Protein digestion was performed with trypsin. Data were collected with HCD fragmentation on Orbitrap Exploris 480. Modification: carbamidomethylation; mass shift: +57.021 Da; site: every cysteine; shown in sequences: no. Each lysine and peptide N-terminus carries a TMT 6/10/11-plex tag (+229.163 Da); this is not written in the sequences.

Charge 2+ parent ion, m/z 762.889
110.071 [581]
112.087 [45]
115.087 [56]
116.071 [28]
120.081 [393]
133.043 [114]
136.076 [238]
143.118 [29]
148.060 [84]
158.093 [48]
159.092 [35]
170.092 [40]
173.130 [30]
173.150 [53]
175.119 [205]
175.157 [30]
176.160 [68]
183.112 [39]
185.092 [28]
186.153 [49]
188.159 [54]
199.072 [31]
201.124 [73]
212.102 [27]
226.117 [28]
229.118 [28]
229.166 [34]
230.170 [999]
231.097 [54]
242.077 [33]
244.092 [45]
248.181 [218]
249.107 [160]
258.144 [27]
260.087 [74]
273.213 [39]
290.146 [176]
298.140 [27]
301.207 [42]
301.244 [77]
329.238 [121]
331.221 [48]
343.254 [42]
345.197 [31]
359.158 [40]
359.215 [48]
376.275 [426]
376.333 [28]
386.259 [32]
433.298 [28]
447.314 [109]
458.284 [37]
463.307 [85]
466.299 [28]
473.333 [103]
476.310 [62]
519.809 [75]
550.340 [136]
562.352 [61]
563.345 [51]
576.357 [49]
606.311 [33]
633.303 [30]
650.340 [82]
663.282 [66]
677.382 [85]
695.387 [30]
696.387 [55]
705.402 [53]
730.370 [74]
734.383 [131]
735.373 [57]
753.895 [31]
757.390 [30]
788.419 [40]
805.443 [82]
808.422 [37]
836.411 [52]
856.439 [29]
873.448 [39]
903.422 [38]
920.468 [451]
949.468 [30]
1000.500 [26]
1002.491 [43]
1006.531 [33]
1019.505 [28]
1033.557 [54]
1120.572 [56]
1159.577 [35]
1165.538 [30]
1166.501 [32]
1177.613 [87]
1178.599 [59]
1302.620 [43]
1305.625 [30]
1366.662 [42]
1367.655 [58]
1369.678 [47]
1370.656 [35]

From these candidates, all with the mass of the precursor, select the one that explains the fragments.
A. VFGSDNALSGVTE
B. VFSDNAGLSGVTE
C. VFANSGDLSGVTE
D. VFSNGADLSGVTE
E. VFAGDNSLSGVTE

D; VFSNGADLSGVTE. The matched b and y ions number 9 for A, 9 for B, 9 for C, 11 for D and 8 for E.

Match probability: 99%
Matched peaks: 120.081 imm. F | 148.060 y1 | 230.170 whole tag | 231.097 y2-H2O | 244.092 int(GAD) | 249.107 y2 | 258.144 int(LSG) | 301.244 a1 | 329.238 b1 | 476.310 b2 | 563.345 b3 | 677.382 b4 | 753.895 precursor-H2O++ | 788.419 b6-NH3 | 805.443 b6 | 920.468 b7 | 1033.557 b8 | 1120.572 b9 | 1159.577 b10-H2O | 1177.613 b10